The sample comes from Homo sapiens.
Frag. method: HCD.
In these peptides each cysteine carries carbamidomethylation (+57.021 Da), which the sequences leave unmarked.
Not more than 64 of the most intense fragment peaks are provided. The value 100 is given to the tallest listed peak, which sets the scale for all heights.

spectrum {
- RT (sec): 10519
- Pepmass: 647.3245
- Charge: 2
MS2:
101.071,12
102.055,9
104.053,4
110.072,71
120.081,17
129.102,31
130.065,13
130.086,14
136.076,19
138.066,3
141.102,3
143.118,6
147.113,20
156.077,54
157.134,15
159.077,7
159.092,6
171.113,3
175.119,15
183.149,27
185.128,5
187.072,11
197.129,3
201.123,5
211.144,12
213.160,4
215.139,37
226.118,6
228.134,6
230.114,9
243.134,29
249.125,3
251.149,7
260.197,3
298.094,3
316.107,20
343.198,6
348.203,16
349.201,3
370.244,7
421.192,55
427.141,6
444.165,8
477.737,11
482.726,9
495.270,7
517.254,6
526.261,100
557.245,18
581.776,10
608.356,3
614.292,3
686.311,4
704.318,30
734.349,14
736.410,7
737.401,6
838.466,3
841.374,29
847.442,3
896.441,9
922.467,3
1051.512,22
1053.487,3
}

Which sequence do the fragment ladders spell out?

Neutral precursor mass: 1292.634 Da, from m/z 647.3245 at charge 2+.

The y ions, taken from the C-terminus, build up from water plus a proton (19.018):
y1 156.077: +137.059 = H
y2 316.107: +160.030 = C(+57.02)
y3 444.165: +128.058 = Q
y4 557.245: +113.080 = L/I
y5 704.318: +147.073 = F
y6 841.374: +137.056 = H
y8 1051.512: +210.138 = a gap that could be L/I + P
From the last y ion up to MH+: 242.13 = a gap that could be E + L/I, or K + N

For the b series, read from the N-terminus and start from a proton (1.007):
b2 243.134: +242.127 = a gap that could be E + L/I, or K + N
b? 737.401: +494.267 = a gap (residues unknown)

Putting the steps together: [gap 242.127][gap 210.138]HFLQCH. This is not a full sequence. I and L are not distinguished.

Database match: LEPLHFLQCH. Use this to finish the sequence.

The gap of 242.127 is LE, calculated 242.127.
The gap of 210.138 is PL, calculated 210.137.
Peptide mass: 1292.634 Da (calculated).

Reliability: confident
Peak assignments: 156.08 y1 +H; 316.11 y2 +C; 444.17 y3 +Q; 557.25 y4 +L; 704.32 y5 +F; 841.37 y6 +H; 421.19 y6++; 477.74 y7++ +L; 1051.51 y8 +P; 526.26 y8++; 243.13 b2 +LE; 737.40 b6; 138.07 y1-H2O; 298.09 y2-H2O; 427.14 y3-NH3; 581.78 y9-H2O++; 215.14 a2; 183.15 int. PL-CO; 211.14 int. PL; 251.15 int. LH; 348.20 int. PLH; 495.27 int. PLHF; 608.36 int. PLHFL; 736.41 int. PLHFLQ; 101.07 Q immonium; 102.06 E immonium; 110.07 H immonium; 120.08 F immonium